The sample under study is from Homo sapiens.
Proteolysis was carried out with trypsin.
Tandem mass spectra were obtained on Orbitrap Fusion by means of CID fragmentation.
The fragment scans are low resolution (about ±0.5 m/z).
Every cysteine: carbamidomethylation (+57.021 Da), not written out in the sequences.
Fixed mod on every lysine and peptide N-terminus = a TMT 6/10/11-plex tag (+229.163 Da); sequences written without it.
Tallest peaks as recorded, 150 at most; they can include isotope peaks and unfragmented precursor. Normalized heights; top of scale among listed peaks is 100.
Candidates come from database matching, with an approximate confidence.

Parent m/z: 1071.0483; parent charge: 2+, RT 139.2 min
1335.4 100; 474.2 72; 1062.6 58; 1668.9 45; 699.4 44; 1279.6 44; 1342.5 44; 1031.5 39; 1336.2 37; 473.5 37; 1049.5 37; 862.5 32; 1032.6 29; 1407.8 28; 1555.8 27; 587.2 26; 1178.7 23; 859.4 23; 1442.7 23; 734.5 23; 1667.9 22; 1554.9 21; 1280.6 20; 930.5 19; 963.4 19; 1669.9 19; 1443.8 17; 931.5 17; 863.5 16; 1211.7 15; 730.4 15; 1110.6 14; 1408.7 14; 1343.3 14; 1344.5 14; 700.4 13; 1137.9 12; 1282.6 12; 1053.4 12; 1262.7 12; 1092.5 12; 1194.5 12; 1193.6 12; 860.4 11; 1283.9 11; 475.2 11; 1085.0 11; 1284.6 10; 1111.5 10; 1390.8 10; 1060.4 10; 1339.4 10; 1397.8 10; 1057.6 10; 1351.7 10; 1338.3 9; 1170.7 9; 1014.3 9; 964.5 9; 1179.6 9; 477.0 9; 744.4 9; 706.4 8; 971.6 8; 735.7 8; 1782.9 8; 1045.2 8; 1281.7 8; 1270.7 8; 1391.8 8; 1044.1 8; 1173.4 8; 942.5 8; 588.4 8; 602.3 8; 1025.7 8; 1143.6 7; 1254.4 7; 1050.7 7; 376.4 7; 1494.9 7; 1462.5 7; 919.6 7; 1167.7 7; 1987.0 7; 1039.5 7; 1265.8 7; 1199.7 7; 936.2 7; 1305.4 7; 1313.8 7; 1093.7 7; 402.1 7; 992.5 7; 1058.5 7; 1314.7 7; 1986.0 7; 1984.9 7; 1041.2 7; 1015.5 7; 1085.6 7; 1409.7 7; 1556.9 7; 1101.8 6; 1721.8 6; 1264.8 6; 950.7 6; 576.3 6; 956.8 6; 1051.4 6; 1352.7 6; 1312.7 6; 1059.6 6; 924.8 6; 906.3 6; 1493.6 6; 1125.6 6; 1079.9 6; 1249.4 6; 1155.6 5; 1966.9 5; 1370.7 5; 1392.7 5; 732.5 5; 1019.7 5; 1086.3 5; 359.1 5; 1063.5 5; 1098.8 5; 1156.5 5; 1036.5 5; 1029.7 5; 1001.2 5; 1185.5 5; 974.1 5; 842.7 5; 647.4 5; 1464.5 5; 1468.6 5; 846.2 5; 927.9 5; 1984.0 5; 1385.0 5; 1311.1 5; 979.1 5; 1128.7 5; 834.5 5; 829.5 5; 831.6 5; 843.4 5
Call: EDLFQTFTACPSLVQR (prob. 0.99)
Modified residues: only the fixed ones; Calculated monoisotopic mass: 2140.0826 Da; Precursor mass error: -0.2 ppm; Backbone bonds with an ion: 13 of 15; Precursor neutral mass: 2140.082 Da; Residues whose order the peaks leave open: S12-L13, V14-Q15
Labelled peaks: [(359.1, "b1"), (402.1, "y3"), (474.2, "b2"), (475.2, "b2 iso1"), (587.2, "b3"), (588.4, "b3 iso1"), (602.3, "y5"), (699.4, "y6"), (700.4, "y6 iso1"), (706.4, "a4"), (734.5, "b4"), (735.7, "b4 iso1"), (859.4, "y7"), (860.4, "y7 iso1"), (862.5, "b5"), (863.5, "b5 iso1"), (930.5, "y8"), (963.4, "b6"), (964.5, "b6 iso1"), (1031.5, "y9"), (1032.6, "y9 iso1"), (1092.5, "b7-18"), (1110.6, "b7"), (1111.5, "b7 iso1"), (1178.7, "y10"), (1179.6, "y10 iso1"), (1193.6, "b8-18"), (1194.5, "b8-17"), (1211.7, "b8"), (1264.8, "b9-18"), (1265.8, "b9-17"), (1279.6, "y11"), (1280.6, "y11 iso1"), (1282.6, "b9"), (1407.8, "y12"), (1408.7, "y12 iso1"), (1442.7, "b10"), (1443.8, "b10 iso1"), (1554.9, "y13"), (1667.9, "y14"), (1721.8, "b13-18"), (1782.9, "y15"), (1966.9, "b15")]